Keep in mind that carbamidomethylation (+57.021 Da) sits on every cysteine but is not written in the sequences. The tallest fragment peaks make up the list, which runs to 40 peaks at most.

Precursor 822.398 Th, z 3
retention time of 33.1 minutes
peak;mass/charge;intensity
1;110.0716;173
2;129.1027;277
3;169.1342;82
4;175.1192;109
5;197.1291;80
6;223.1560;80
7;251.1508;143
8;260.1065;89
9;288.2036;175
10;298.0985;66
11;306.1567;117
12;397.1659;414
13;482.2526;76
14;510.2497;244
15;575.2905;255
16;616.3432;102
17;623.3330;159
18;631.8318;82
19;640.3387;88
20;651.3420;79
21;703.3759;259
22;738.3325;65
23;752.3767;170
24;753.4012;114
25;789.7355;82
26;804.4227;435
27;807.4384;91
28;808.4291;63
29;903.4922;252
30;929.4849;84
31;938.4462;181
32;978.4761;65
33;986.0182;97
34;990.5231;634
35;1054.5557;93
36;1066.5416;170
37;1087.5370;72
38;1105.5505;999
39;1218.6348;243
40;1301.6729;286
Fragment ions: 175.1192 y1 +R, 288.2036 y2 +L, 616.3432 y5 +AQE, 703.3759 y6 +S, 804.4227 y7 +T, 903.4922 y8 +V, 990.5231 y9 +S, 1105.5505 y10 +D, 1218.6348 y11 +I, 978.4761 y17++, 260.1065 b2 +VC, 397.1659 b3 +H, 510.2497 b4 +L, 623.3330 b5 +L, 752.3767 b6 +E, 938.4462 b8 +GE, 1066.5416 b9 +K, 738.3325 b12++ +T[Phospho]ID, 1087.5370 y10-H2O, 1301.6729 y12-H3PO4, 651.3420 y12-H3PO4++, 929.4849 y17-H3PO4++, 986.0182 y18-H3PO4++, 1054.5557 y19-H3PO4++, 575.2905 b10-H3PO4++, 631.8318 b11-H3PO4++, 482.2526 a4, 789.7355 precursor-H3PO4+++, 223.1560 internal HL-CO, 251.1508 internal HL, 298.0985 internal CH, 110.0716 immonium H
Possible sequences:
1. VCHLLEGEKT[Phospho]IDSVTSAQELR - 99%
Chemical formula: C100H170N29O39PS; Backbone bonds with an ion: 16 of 20; Protein match: Insulin receptor (INSR, P06213); Residues: 338-358; Taxon: Homo sapiens; Observed mass: 2464.172 Da

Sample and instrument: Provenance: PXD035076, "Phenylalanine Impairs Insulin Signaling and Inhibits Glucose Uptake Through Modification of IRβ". organism=Homo sapiens. Conditions of this sample: strain: HepG2; material: cells; genotype: ectopic expression of FLAG-tagged insulin receptor; extract: anti-FLAG immunoprecipitation of insulin receptor, on-bead trypsin digest. Proteins were proteolysed with trypsin. Which instrument and fragmentation? Orbitrap Fusion Lumos and HCD.